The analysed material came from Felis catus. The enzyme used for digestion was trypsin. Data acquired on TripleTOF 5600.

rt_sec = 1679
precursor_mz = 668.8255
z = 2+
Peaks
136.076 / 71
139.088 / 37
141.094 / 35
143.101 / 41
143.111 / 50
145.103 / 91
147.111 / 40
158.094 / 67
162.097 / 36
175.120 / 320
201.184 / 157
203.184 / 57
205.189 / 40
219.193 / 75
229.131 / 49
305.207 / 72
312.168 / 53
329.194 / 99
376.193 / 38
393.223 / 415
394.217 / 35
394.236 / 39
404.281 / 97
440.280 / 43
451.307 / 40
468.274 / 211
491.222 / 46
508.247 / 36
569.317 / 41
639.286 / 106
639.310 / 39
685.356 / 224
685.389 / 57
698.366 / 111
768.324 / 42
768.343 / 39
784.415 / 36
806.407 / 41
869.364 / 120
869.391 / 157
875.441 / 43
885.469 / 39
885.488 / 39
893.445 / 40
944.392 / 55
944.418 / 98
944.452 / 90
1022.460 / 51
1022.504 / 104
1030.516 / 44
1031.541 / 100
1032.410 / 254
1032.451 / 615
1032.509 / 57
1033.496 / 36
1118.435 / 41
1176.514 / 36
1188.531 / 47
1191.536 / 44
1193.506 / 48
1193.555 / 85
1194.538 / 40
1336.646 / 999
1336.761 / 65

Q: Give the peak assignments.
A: 175.120: y1; 393.223: y3; 508.247: y4; 639.286: y5; 768.343: y6; 869.391: y7; 468.274: b1; 569.317: b2; 698.366: b3; 944.418: b5; 158.094: y1-NH3; 229.131: y2-NH3; 376.193: y3-NH3; 491.222: y4-NH3; 440.280: a1; 1336.646: prec; 136.076: immonium Y

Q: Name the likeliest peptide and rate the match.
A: [+304.2054]-YTEMDFAR
Assignment confidence: 0.99

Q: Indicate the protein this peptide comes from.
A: Ribosome assembly factor mrt4 (MRTO4, A0ABI7ZQC2), residues 130 to 137.

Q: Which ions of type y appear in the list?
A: y1, y3, y4, y5, y6 and y7.

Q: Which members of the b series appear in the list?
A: b1, b2, b3 and b5.